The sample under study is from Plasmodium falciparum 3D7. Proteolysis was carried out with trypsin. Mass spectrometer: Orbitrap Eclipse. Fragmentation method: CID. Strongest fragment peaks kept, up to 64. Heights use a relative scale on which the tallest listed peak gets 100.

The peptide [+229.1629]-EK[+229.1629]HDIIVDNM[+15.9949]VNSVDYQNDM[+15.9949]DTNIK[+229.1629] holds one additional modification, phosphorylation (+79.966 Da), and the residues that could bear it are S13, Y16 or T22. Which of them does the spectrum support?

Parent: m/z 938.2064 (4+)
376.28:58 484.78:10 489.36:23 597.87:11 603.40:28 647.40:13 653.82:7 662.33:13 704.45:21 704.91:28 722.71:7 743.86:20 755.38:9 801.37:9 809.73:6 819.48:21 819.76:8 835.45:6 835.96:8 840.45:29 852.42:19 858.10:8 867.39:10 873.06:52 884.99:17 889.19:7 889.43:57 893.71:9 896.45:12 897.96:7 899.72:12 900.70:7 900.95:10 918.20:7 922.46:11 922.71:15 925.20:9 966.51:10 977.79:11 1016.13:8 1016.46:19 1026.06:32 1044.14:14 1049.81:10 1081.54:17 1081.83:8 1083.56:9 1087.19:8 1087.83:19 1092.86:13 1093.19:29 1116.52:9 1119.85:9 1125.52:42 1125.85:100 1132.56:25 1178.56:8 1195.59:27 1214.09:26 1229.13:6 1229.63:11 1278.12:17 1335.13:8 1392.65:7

Judged by y10++ at 743.86, y11++ at 801.37 and b15++ at 1132.56, the fit is to S13 and not to Y16. Agreement with b15++ at 1132.56, y8 at 1195.59 and b16++ at 1214.09 is found for S13 but not for T22. The modified residue is S13: [+229.1629]-EK[+229.1629]HDIIVDNM[+15.9949]VNS[+79.9663]VDYQNDM[+15.9949]DTNIK[+229.1629].

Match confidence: confident, 98%
Peak identities:
* 376.28 = y1
* 489.36 = y2
* 603.40 = y3
* 704.45 = y4
* 819.48 = y5
* 966.51 = y6
* 1081.54 = y7
* 1195.59 = y8
* 662.33 = y9++
* 743.86 = y10++
* 801.37 = y11++
* 484.78 = b4++
* 597.87 = b6++
* 647.40 = b7++
* 704.91 = b8++
* 835.45 = b10++
* 884.99 = b11++
* 1132.56 = b15++
* 755.38 = b15+++
* 1214.09 = b16++
* 809.73 = b16+++
* 1278.12 = b17++
* 852.42 = b17+++
* 1335.13 = b18++
* 1392.65 = b19++
* 977.79 = b20+++
* 1016.13 = b21+++
* 1049.81 = b22+++
* 1087.83 = b23+++
* 1125.52 = b24+++
* 1178.56 = y8-NH3
* 653.82 = y9-NH3++
* 1026.06 = b14-H3PO4++
* 1083.56 = b15-H3PO4++
* 1229.13 = b17-H3PO4++
* 835.96 = b10++ 13C
* 1016.46 = b21+++ 13C
* 1125.85 = b24+++ 13C
* 1229.63 = b17-H3PO4++ 13C